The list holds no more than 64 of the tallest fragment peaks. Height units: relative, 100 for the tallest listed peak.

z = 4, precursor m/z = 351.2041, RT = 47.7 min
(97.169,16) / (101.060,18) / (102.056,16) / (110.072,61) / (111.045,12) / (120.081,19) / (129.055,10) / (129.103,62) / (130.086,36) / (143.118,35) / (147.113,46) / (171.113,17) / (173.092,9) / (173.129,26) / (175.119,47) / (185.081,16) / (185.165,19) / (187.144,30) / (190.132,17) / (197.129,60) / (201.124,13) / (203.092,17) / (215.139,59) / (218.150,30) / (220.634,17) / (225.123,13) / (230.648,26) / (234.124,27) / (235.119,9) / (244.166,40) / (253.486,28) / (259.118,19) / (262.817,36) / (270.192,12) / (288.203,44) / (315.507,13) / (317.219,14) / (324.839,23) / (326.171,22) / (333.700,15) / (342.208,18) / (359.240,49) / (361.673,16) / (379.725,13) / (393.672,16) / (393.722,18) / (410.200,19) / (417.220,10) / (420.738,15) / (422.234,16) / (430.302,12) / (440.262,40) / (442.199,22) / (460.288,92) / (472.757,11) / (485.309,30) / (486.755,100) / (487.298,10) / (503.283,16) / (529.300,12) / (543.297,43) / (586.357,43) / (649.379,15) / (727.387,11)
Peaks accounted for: 486.76 is b8(2+) | 129.10 is y1-H2O | 110.07 is imm H | 147.11 is y1 | 543.30 is b9(2+) | 130.09 is y1-NH3 | 262.82 is b6(3+) | 218.15 is y2 | 324.84 is b8(3+) | 393.72 is b6(2+) | 422.23 is b7(2+) | 102.06 is imm E | 649.38 is b5 | 317.22 is y3 | 201.12 is y2-NH3 | 270.19 is b2 | 430.30 is y4
ID: RLHELHGELVAK 0.99
Formula: C62H104N20O17 | Calculated mass: 1400.7888 Da | Error: -1.1 ppm | Intensity explained: 33% | Backbone bonds with an ion: 8 of 11 | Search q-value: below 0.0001 | Taxon: Drosophila melanogaster | Precursor neutral mass: 1400.787 Da

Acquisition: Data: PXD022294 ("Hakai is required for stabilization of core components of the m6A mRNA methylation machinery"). Derived from Drosophila melanogaster. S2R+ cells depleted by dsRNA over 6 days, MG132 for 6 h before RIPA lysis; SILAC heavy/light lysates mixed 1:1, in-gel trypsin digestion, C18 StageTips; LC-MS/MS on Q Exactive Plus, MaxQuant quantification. Sample details: strain: S2R+; material: cells; genotype: control knockdown (lacZ dsRNA). The peptides come from proteins digested with trypsin. Spectra were recorded on Q Exactive Plus using HCD fragmentation.